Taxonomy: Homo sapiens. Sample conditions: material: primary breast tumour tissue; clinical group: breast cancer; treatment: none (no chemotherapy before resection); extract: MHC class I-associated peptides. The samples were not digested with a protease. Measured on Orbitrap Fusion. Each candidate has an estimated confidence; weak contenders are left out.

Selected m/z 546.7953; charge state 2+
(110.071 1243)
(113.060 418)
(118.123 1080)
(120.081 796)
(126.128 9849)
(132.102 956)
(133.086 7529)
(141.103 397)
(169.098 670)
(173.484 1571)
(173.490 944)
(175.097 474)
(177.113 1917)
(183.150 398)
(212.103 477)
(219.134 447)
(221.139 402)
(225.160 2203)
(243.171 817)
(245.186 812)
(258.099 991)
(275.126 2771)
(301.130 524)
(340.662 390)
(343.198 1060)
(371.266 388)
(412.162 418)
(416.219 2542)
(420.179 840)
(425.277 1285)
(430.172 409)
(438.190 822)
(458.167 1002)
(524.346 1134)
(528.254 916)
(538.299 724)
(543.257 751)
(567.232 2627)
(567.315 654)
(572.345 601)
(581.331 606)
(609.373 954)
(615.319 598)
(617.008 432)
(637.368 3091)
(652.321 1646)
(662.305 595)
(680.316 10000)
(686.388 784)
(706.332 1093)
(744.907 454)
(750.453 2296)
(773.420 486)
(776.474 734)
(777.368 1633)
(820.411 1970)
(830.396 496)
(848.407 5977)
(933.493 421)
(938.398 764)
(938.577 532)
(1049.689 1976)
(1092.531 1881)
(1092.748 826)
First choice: HHYELPAIL (confidence 0.99)
Modifications: none | Molecular formula: C52H77N13O13 | Precursor mass error: -0.3 ppm | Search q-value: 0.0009 | From protein: Membralin (TMEM259, Q4ZIN3) | Position in protein: 447-455 | Neutral mass: 1091.576 Da | Order taken from the database: none
Matched peaks:
110.071  immonium H
132.102  y1
245.186  y2
275.126  b2
340.662  b5^2+
412.162  int. HYE-H2O
420.179  b3-H2O
430.172  int. HYE
438.190  b3
543.257  int. HYEL
567.232  b4
652.321  a5
662.305  b5-H2O
680.316  b5
777.368  b6
820.411  a7
830.396  b7-H2O
848.407  b7